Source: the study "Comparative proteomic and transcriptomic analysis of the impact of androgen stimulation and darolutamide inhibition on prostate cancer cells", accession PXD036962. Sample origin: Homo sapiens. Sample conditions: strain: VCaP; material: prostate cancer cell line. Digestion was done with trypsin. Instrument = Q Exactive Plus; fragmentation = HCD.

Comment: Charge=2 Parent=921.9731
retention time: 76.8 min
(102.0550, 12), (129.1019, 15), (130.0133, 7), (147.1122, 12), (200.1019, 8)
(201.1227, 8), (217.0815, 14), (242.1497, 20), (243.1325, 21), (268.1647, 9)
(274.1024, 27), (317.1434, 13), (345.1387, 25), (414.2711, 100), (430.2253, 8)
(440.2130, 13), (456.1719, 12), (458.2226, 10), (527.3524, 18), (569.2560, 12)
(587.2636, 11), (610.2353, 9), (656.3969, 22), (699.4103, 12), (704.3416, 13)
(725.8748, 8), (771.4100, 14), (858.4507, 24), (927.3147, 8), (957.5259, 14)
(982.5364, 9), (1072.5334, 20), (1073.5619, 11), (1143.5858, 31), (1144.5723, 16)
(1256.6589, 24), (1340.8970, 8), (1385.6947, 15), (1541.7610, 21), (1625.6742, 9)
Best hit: SEGALELADVSN[Deamidated]ELPGLK
Match confidence: 0.98
Molecular formula: C79H131N19O31 | Theoretical neutral mass: 1841.9258 Da | Mass error: +3.1 ppm | Intensity explained: 73% | Bond coverage: 13 of 17 | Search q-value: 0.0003 | Protein: RNA cytosine C(5)-methyltransferase NSUN2 (NSUN2, Q08J23) | Protein positions: 339-356 | Taxon: Homo sapiens | Order not shown by the fragments: S1-E2, A8-D9, P15-L17
Assigned peaks: immonium E at 102.0550, y1-H2O at 129.1019, y1 at 147.1122, b2 at 217.0815, int GAL at 242.1497, int LE at 243.1325, int LPG at 268.1647, b3 at 274.1024, a4 at 317.1434, b4 at 345.1387, y4 at 414.2711, a5 at 430.2253, b5-H2O at 440.2130, b5 at 458.2226, y5 at 527.3524, b6-H2O at 569.2560, b6 at 587.2636, y6 at 656.3969, y7 at 771.4100, y8 at 858.4507, y9 at 957.5259, y11 at 1143.5858, y12 at 1256.6589, y13 at 1385.6947